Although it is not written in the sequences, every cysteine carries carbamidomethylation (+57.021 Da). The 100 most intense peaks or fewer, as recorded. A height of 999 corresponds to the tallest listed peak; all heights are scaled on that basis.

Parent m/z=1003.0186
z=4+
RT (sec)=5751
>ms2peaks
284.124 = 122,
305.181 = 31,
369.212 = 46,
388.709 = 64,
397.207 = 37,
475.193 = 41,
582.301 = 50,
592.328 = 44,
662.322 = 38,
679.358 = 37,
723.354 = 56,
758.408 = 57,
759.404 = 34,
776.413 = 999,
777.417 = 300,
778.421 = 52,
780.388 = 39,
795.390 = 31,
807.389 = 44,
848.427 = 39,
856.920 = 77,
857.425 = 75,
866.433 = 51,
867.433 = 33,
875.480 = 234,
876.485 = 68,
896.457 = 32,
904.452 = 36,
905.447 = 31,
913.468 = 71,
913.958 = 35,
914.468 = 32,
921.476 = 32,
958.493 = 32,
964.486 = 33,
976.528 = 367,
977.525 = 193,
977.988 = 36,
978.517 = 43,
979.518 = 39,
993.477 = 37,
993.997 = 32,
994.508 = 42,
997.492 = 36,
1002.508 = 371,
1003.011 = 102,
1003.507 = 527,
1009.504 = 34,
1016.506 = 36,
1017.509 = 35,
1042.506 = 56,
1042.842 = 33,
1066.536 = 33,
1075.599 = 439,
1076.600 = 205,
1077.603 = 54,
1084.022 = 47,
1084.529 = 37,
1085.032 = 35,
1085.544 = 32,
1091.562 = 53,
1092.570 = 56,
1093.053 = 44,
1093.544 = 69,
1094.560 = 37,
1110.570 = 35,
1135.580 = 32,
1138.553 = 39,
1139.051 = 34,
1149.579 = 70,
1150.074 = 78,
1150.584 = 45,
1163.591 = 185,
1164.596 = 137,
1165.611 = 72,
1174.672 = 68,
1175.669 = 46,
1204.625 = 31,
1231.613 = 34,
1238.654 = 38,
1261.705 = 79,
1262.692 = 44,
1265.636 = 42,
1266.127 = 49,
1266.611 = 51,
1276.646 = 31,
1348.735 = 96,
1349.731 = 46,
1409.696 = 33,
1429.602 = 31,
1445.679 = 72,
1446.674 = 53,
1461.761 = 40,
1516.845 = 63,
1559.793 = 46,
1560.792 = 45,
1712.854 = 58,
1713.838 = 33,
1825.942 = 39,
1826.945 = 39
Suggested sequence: SWNSGALTSGVHTFPAVLQSSGLYSLSSVVTVPSSSLGTK
Probability correct: 90%
Modifications: none; Monoisotopic mass: 4008.0480 Da; Error: -0.7 ppm; Backbone bonds with an ion: 17 of 39; Source protein: Immunoglobulin heavy constant gamma 4 (IGHG4, P01861); Measured neutral mass: 4008.045 Da
Ion assignments: 305.181 y3, 388.709 y8^2, 475.193 b4, 592.328 y6, 662.322 y7-NH3, 679.358 y7, 723.354 b14^2, 758.408 y8-H2O, 776.413 y8, 777.417 y8 iso1, 778.421 y8 iso2, 807.389 b16^2, 856.920 b17^2, 857.425 b17^2 iso1, 875.480 y9, 876.485 y9 iso1, 904.452 b18-H2O^2, 913.468 b18^2, 976.528 y10, 977.525 y10 iso1, 1042.506 b11-H2O, 1075.599 y11, 1076.600 y11 iso1, 1077.603 y11 iso2, 1084.022 b22-H2O^2, 1084.529 b22-H2O^2 iso1, 1085.032 b22-H2O^2 iso2, 1092.570 y22^2, 1093.053 b22^2, 1149.579 b23^2, 1150.074 b23^2 iso1, 1150.584 b23^2 iso2, 1174.672 y12, 1175.669 y12 iso1, 1261.705 y13, 1265.636 b25-H2O^2, 1266.127 b25-H2O^2 iso1, 1348.735 y14, 1349.731 y14 iso1, 1409.696 b28-NH3^2, 1445.679 b14, 1446.674 b14 iso1, 1712.854 b17, 1825.942 b18, 1826.945 b18 iso1

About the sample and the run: The material is from Homo sapiens. The sample: material: lung tissue; clinical group: adjacent non-malignant lung tissue; method: nanoLC-MS/MS, Q Exactive Plus, data-dependent, label-free. Fragmentation technique: HCD.